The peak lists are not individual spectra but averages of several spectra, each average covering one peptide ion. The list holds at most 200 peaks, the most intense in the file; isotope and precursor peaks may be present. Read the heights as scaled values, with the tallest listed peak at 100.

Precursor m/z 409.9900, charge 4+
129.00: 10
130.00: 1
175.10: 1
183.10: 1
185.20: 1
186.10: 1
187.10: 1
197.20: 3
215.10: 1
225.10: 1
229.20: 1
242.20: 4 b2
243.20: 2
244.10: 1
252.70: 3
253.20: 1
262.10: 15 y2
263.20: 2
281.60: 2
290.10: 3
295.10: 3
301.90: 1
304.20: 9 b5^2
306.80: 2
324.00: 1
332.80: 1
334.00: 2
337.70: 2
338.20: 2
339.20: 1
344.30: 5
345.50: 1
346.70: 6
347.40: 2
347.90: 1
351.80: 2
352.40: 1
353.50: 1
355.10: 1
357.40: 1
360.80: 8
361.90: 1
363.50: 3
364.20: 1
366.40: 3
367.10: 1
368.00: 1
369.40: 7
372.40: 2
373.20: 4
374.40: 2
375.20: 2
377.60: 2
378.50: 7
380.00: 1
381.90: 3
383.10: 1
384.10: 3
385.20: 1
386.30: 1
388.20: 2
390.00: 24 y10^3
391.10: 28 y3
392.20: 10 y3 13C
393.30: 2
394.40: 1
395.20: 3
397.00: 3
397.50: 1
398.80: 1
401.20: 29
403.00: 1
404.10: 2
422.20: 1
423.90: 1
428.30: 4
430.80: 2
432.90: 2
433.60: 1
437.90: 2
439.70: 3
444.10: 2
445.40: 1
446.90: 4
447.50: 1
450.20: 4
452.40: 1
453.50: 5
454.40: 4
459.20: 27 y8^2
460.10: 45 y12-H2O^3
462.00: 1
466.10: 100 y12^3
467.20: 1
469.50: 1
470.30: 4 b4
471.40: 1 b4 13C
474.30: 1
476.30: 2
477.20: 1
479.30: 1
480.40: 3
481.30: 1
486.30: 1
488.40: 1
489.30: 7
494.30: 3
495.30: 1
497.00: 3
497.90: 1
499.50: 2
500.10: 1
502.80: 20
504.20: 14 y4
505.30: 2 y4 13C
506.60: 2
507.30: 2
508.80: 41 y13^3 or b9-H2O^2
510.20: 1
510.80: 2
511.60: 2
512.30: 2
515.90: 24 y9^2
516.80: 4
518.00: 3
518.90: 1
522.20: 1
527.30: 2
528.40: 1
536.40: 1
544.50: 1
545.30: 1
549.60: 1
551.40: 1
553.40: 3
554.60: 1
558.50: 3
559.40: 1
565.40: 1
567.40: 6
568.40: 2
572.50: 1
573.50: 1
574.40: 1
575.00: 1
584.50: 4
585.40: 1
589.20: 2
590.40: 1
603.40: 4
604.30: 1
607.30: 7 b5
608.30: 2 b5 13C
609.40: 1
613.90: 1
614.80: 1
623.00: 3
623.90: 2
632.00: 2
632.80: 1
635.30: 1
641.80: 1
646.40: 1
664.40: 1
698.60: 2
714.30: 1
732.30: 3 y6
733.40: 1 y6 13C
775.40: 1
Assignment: LKLDHLGKEVLESR
Probability correct: 0.99
Mods: none
Monoisotopic mass: 1635.9308 Da
Matched intensity: 52%
Bonds covered: 8 of 13
From protein: Succinate dehydrogenase flavoprotein subunit (sdhA, P0AC41)
Taxon: Escherichia coli
Stretches of unproven order: L1-K2, L3-D4, G7-K8, E9-V10, S13-R14

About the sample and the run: Sample: Escherichia coli. The method of fragmentation was CID. MS2 resolution: low (0.5 m/z tolerance).